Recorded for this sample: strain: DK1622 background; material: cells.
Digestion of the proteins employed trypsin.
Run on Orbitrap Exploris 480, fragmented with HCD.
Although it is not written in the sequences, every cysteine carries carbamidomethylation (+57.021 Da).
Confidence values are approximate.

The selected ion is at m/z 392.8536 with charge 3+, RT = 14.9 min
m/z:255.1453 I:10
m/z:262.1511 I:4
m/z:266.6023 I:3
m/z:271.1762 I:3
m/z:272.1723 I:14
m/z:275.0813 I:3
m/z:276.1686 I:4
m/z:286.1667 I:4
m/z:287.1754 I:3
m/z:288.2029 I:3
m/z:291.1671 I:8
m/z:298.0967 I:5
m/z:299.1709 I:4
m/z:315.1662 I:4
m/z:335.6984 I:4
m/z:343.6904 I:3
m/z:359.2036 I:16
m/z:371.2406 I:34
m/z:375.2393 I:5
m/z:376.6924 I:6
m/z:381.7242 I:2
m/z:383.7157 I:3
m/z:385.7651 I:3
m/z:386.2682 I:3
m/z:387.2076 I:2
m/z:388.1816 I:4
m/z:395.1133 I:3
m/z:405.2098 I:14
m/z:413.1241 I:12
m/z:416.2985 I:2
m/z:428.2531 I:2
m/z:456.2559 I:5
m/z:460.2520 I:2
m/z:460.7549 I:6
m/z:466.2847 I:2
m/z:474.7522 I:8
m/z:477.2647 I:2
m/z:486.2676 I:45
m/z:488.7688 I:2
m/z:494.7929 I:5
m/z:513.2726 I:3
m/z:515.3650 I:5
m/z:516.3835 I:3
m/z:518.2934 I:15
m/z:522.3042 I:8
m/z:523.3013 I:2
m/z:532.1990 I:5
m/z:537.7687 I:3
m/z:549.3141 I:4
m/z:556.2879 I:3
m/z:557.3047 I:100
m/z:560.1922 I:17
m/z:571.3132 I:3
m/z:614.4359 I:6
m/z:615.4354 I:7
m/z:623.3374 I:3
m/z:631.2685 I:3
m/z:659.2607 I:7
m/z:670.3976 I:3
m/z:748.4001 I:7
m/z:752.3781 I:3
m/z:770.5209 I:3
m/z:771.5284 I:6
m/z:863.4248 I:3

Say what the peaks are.
291.1671  y3+ +SGK
405.2098  y4+ +N
518.2934  y5+ +I
298.0967  b2+ +HC
413.1241  b3+ +D
560.1922  b4+ +F
659.2607  b5+ +V
388.1816  y4-NH3+
395.1133  b3-H2O+
532.1990  a4+
631.2685  a5+

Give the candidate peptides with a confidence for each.
1. HCDFVINSGK (0.99)
Looks chimeric with: GGIADVPR (2+, m/z 392.72): y2+ 272.1723, b4+ 299.1709, y3+ 371.2406, y4+ 486.2676, y5+ 557.3047